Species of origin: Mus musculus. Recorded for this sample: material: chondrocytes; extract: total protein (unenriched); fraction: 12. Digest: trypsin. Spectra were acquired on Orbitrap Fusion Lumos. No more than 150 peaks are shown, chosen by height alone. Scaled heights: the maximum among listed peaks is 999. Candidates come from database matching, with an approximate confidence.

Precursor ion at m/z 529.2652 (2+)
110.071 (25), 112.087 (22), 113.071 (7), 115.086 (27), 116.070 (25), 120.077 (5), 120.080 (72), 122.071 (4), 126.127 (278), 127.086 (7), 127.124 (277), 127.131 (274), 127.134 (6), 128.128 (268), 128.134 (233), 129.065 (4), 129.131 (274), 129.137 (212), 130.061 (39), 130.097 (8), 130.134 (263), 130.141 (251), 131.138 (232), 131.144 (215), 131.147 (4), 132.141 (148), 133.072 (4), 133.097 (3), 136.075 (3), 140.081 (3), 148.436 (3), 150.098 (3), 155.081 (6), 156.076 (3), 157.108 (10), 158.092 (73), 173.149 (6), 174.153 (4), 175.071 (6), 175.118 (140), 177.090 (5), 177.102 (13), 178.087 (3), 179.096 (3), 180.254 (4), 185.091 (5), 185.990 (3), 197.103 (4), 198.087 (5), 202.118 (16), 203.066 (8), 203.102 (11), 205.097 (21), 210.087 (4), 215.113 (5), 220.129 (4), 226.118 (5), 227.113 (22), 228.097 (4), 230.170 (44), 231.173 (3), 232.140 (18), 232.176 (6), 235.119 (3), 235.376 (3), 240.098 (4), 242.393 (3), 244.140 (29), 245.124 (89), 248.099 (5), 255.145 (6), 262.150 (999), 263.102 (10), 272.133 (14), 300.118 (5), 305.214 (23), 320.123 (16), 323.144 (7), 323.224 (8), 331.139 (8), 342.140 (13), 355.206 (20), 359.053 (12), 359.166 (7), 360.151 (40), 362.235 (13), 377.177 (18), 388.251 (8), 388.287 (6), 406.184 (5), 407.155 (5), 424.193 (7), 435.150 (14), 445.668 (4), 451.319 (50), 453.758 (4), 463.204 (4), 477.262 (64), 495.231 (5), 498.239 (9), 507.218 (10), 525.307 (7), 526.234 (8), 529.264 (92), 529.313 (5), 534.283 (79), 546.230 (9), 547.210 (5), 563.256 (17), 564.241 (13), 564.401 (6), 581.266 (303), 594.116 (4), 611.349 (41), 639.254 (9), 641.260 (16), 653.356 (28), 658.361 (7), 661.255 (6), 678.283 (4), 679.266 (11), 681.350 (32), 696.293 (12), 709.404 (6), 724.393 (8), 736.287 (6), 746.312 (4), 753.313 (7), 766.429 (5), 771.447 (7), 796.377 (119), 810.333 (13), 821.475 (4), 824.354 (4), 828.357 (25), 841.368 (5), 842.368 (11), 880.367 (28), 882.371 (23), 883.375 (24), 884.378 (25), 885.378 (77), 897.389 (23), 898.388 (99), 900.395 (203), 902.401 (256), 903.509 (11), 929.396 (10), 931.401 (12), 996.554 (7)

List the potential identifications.
[+304.2071]-GDGFDSR
Certainty: 0.99

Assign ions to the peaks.
112.087: Imm-R-NH3 | 120.080: Imm-F | 126.127: reporter ion | 127.124: reporter ion | 127.131: reporter ion | 127.134: reporter ion | 128.128: reporter ion | 128.134: reporter ion | 129.131: reporter ion | 129.137: reporter ion | 130.134: reporter ion | 130.141: reporter ion | 131.138: reporter ion | 131.144: reporter ion | 131.147: reporter ion | 132.141: reporter ion | 157.108: y1-H2O | 158.092: y1-NH3 | 175.071: DS-CO internal | 175.118: y1 | 177.102: GF-CO internal | 203.066: DS internal | 205.097: GF internal | 244.140: y2-H2O | 245.124: y2-NH3 | 262.150: y2 | 263.102: FD internal | 305.214: tag ion | 320.123: DGF internal | 359.166: y3-H2O | 360.151: y3-NH3 | 362.235: b1 | 377.177: y3 | 407.155: GFDS internal | 435.150: DGFD internal | 477.262: b2 | 507.218: y4-NH3 | 529.264: parent++ | 534.283: b3 | 563.256: y5-H2O | 564.241: y5-NH3 | 581.266: y5 | 653.356: a4 | 678.283: y6-H2O | 679.266: y6-NH3 | 681.350: b4 | 696.293: y6 | 796.377: b5

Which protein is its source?
SERPINE1 mRNA-binding protein 1 (Serbp1, Q9CY58), residues 182 to 188.